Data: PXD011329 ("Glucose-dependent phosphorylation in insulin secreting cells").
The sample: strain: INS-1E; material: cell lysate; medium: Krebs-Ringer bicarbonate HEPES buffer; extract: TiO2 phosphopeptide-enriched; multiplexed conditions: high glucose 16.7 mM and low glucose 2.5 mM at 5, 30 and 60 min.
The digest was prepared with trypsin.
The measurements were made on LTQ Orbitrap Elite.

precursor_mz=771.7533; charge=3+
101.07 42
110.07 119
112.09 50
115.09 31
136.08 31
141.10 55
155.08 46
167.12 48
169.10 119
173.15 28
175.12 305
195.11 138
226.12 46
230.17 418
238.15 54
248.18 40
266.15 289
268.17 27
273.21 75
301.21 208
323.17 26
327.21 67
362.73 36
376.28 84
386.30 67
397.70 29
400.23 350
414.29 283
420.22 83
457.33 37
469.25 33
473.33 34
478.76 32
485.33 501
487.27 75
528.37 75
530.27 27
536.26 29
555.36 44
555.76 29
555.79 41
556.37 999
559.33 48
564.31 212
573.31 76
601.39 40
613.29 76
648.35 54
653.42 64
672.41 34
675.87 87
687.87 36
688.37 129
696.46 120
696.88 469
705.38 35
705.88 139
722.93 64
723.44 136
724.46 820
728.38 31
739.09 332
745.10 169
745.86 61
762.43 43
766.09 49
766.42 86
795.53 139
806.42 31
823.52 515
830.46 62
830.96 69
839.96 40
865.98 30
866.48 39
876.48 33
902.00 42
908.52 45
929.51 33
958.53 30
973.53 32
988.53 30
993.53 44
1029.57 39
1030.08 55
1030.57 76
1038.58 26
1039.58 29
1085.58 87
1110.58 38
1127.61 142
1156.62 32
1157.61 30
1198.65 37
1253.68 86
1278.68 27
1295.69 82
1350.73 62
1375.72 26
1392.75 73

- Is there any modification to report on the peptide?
  Yes, this peptide carries a TMT 6/10/11-plex tag on the N-terminus and phosphorylation on S18.

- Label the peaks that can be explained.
  175.12 = y1 +R | 400.23 = y3 +PQ | 536.26 = y9++ | 613.29 = y11++ +PG | 745.86 = y14++ +PPA | 301.21 = b1 +[TMT6plex]-A | 414.29 = b2 +L | 485.33 = b3 +A | 556.37 = b4 +A | 653.42 = b5 +P | 724.46 = b6 +A | 823.52 = b7 +V | 469.25 = y4-H3PO4 | 876.48 = y8-H3PO4 | 973.53 = y9-H3PO4 | 487.27 = y9-H3PO4++ | 1127.61 = y11-H3PO4 | 564.31 = y11-H3PO4++ | 1198.65 = y12-H3PO4 | 1295.69 = y13-H3PO4 | 648.35 = y13-H3PO4++ | 1392.75 = y14-H3PO4 | 696.88 = y14-H3PO4++ | 830.46 = y17-H3PO4++ | 865.98 = y18-H3PO4++ | 908.52 = b18-H3PO4++ | 273.21 = a1 | 386.30 = a2 | 457.33 = a3 | 528.37 = a4 | 696.46 = a6 | 795.53 = a7 | 739.09 = parent-H3PO4+++ | 141.10 = internal AP-CO | 155.08 = internal PG | 167.12 = internal PP-CO | 169.10 = internal AP | 195.11 = internal PP | 226.12 = internal PQ | 266.15 = internal PPA | 268.17 = internal PAV | 323.17 = internal PAPG | 420.22 = internal PPAPG | 101.07 = immonium Q | 112.09 = immonium R-NH3 | 230.17 = cleaved tag | 830.96 = y17-H3PO4++ isotope | 866.48 = y18-H3PO4++ isotope

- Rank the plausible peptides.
  * [TMT6plex]-ALAAPAVPPAPGPPGPRS[Phospho]PQR (almost certain)

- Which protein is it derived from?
  non-specific serine/threonine protein kinase (Pak4, F7FL63), residues 276 to 296.